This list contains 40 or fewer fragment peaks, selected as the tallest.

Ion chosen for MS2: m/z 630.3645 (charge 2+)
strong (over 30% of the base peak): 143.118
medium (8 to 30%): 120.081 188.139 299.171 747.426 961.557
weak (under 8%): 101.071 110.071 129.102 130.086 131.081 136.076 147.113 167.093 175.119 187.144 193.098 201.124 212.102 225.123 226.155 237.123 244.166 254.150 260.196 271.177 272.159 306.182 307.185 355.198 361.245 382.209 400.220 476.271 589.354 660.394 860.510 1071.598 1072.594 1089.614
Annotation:
imm(Q)	101.071
y1-H2O	129.102
y1-NH3	130.086
a1	143.118
y1	147.113
internal LS	201.124
internal LSA-H2O	254.150
y2	260.196
a2	271.177
internal LSA	272.159
b2	299.171
y3	361.245
b3-H2O	382.209
b3	400.220
y4	476.271
y5	589.354
y6	660.394
y7	747.426
y8	860.510
y9	961.557
y10-H2O	1071.598
y10-NH3	1072.594
y10	1089.614
Plausible peptides:
#1 [Carbamidomethyl]-IQTLSAIDTIK, 85%
Modifications: carbamidomethylation on the N-terminus; Formula: C55H98N14O19; Theoretical neutral mass: 1258.7133 Da; Precursor error: +0.9 ppm; Backbone bonds with an ion: 10 of 10; Protein's organism: Homo sapiens

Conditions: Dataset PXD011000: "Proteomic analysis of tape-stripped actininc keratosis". Biological source: Homo sapiens. Recorded for this sample: material: skin stratum corneum (tape strip); clinical group: actinic keratosis lesion. The sample was digested using trypsin. MS2 spectra: HCD, acquired on Q Exactive.